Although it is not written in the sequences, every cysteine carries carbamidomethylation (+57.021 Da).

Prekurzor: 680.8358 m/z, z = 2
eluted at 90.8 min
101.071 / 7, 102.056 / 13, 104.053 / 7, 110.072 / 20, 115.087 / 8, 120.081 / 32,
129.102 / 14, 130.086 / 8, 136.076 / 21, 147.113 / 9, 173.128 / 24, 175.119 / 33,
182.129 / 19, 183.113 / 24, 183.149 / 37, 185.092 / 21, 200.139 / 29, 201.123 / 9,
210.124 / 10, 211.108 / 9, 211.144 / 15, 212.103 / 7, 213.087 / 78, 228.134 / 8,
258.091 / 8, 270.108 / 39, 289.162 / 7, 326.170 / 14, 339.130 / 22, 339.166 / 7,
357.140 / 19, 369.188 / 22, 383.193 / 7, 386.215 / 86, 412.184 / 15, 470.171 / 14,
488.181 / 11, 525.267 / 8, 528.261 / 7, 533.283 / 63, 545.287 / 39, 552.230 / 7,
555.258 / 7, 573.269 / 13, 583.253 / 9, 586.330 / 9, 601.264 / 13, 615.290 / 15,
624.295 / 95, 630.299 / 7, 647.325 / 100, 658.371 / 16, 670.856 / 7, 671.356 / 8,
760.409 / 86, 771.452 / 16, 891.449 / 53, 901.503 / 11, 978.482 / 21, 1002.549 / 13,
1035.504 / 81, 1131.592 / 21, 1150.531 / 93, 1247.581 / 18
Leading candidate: LPDGSMLNFPNR
Certainty: 0.99
Mods: none
Theoretical neutral mass: 1359.6605 Da
Mass error: -2.6 ppm
Share of listed intensity explained: 73%
Cleavages seen: 11 of 11
Source protein: Galectin (lgals2b, A0A8P4G5Y8)
Position in protein: 97-108
Species: Dicentrarchus labrax
Observed mass: 1359.657 Da
Order not shown by the fragments: none
Peaks accounted for:
101.071 / 7 [?], 102.056 / 13 [?], 104.053 / 7 [immonium M], 110.072 / 20 [?], 115.087 / 8 [?], 120.081 / 32 [immonium F],
129.102 / 14 [?], 130.086 / 8 [?], 136.076 / 21 [?], 147.113 / 9 [?], 173.128 / 24 [?], 175.119 / 33 [y1],
182.129 / 19 [?], 183.113 / 24 [?], 183.149 / 37 [a2], 185.092 / 21 [int. PD-CO], 200.139 / 29 [int. LN-CO], 201.123 / 9 [?],
210.124 / 10 [?], 211.108 / 9 [?], 211.144 / 15 [b2], 212.103 / 7 [int. PN], 213.087 / 78 [int. PD], 228.134 / 8 [int. LN],
258.091 / 8 [?], 270.108 / 39 [int. PDG], 289.162 / 7 [y2], 326.170 / 14 [b3], 339.130 / 22 [?], 339.166 / 7 [?],
357.140 / 19 [int. PDGS], 369.188 / 22 [y3-NH3], 383.193 / 7 [b4], 386.215 / 86 [y3], 412.184 / 15 [?], 470.171 / 14 [?],
488.181 / 11 [int. PDGSM], 525.267 / 8 [?], 528.261 / 7 [?], 533.283 / 63 [y4], 545.287 / 39 [?], 552.230 / 7 [?],
555.258 / 7 [?], 573.269 / 13 [a6], 583.253 / 9 [b6-H2O], 586.330 / 9 [?], 601.264 / 13 [b6], 615.290 / 15 [y11-H2O++],
624.295 / 95 [y11++], 630.299 / 7 [y5-NH3], 647.325 / 100 [y5], 658.371 / 16 [?], 670.856 / 7 [?], 671.356 / 8 [?],
760.409 / 86 [y6], 771.452 / 16 [?], 891.449 / 53 [y7], 901.503 / 11 [?], 978.482 / 21 [y8], 1002.549 / 13 [?],
1035.504 / 81 [y9], 1131.592 / 21 [?], 1150.531 / 93 [y10], 1247.581 / 18 [y11]

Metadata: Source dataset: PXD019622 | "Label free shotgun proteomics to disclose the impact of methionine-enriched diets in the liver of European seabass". Sample: Dicentrarchus labrax. Experimental condition: material: liver; time: 85 days of feeding. Digestion was done with trypsin. Spectrometer: Q Exactive.